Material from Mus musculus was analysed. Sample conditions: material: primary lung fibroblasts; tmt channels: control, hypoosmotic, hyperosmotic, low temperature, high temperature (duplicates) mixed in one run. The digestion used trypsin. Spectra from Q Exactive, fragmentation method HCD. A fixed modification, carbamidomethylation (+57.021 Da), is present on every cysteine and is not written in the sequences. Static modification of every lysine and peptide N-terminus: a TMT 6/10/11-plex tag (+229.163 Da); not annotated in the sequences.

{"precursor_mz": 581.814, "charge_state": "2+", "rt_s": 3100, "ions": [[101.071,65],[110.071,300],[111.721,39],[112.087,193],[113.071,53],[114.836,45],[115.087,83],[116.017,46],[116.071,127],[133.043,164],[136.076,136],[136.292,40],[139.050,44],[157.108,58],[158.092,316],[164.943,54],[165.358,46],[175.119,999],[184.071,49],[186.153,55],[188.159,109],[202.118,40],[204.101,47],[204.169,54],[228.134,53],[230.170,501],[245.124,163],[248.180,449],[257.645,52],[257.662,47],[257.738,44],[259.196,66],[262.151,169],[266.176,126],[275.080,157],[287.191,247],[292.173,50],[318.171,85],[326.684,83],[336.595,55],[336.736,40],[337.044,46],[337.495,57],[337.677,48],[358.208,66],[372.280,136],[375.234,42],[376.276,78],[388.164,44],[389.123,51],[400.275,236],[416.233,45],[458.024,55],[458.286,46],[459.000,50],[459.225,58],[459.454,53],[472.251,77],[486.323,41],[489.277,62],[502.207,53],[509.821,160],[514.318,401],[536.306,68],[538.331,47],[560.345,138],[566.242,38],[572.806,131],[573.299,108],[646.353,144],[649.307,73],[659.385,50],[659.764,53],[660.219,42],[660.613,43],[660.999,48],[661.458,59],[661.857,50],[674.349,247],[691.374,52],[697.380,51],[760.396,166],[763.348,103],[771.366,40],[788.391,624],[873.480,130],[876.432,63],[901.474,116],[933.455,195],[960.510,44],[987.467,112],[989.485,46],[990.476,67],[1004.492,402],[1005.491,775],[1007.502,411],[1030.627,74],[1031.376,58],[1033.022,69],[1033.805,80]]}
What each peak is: y1 (175.12), y2 (262.15), y3 (375.23), y4 (489.28), y5 (649.31), y6 (763.35), y7 (876.43), b1 (287.19), b2 (400.28), b3 (514.32), b4 (674.35), b5 (788.39), b6 (901.47), y1-H2O (157.11), y1-NH3 (158.09), y2-NH3 (245.12), y3-NH3 (358.21), y4-NH3 (472.25), b5-NH3 (771.37), a1 (259.20), a2 (372.28), a3 (486.32), a4 (646.35), a5 (760.40), a6 (873.48), precursor-H2O²⁺ (572.81), precursor-NH3²⁺ (573.30), internal LNC (388.16), internal NCN (389.12), internal LNCN (502.21), imm(R-NH3) (112.09), imm(C(cam)) (133.04), intact tag (230.17)
Candidates:
  GLNCNLSR | near certain, 99%
Formula: C44[13C]4H84N15[15N]O15S | Calculated monoisotopic mass: 1161.6127 Da | Explained intensity: 48% | Bond coverage: 7 of 7 | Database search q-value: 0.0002 | From protein: G-protein coupled receptor 39 (Gpr39, Q5U431) | Organism: Mus musculus | Observed mass: 1161.613 Da | Order not shown by the fragments: none